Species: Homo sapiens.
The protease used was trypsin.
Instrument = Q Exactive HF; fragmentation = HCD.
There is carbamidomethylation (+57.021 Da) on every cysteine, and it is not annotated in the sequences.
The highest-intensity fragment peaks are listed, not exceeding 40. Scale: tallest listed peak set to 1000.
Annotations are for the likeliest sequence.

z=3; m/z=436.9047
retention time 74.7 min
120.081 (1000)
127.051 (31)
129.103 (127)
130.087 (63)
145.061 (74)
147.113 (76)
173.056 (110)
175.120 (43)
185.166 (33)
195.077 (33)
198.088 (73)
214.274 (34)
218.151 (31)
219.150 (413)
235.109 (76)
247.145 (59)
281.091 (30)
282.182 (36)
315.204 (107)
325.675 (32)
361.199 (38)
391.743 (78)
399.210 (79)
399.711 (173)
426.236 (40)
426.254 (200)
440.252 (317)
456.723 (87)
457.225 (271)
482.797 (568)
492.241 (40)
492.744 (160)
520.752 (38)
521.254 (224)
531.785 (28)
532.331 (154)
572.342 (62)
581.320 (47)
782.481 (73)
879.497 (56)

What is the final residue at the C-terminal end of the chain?
It is lysine (K).

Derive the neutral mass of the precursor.
A neutral mass of 1307.692 Da follows from (m/z − 1.00728) × 3.

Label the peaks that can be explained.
[(120.081, "immonium F"), (482.797, "y9-H3PO4^2"), (219.150, "a2"), (426.254, "y8-H3PO4^2"), (532.331, "y10-H3PO4^2"), (129.103, "y1-H2O"), (315.204, "y3"), (391.743, "y7^2"), (147.113, "y1"), (782.481, "y7"), (130.087, "y1-NH3"), (572.342, "y5"), (247.145, "b2"), (581.320, "y10^2"), (426.236, "y4-H2O"), (218.151, "y2"), (281.091, "LS(+79.97) internal"), (531.785, "y9^2")]

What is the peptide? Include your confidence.
FVLS(+79.97)PIKEPAK, probability 99%

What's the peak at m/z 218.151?
The ion observed at m/z 218.151 is y2. It represents the last 2 residues (AK), charge 1+.